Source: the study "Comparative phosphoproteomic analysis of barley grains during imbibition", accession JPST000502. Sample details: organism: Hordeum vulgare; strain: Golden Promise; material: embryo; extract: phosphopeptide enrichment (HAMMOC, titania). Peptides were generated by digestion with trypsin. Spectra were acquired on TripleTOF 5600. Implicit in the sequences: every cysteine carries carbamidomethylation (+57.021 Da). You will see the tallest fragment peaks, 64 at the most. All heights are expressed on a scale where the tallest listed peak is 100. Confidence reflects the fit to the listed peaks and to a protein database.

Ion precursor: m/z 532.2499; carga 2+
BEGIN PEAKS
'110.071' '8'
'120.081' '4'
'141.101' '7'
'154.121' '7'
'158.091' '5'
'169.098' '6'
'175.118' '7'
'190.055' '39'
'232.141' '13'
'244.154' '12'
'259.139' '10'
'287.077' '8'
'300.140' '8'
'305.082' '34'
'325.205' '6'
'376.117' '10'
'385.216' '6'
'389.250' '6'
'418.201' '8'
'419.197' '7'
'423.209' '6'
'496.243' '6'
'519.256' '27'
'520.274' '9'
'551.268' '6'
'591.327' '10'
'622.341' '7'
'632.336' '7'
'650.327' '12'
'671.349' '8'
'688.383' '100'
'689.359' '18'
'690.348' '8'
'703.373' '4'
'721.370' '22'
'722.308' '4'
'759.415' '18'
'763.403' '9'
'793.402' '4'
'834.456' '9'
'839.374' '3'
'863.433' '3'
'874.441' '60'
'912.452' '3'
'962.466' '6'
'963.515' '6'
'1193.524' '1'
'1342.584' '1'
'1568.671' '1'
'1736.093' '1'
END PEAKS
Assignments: 688.38 is y6+; 874.44 is y8+; 190.06 is b1+; 305.08 is b2+; 759.42 is y7+; 591.33 is y5+; 376.12 is b3+; 259.14 is y2-NH3+; 671.35 is y6-NH3+; 141.10 is int. AP-CO; 175.12 is y1+; 169.10 is int. AP; 389.25 is y3+; 158.09 is y1-NH3+
Proposed sequence: (ac)-M(ox)DAPAMLTR
Est. probability: 99%
Precursor mass error: +1.4 ppm; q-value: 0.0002; Order not shown by the fragments: A5-M6, L7-T8
Looks chimeric with: VADHAGVALAGLTADGR/3 at m/z 531.95, with 232.14 is y2+; 418.20 is y4+; 632.34 is y6+; 650.33 is b7+; 689.36 is y7+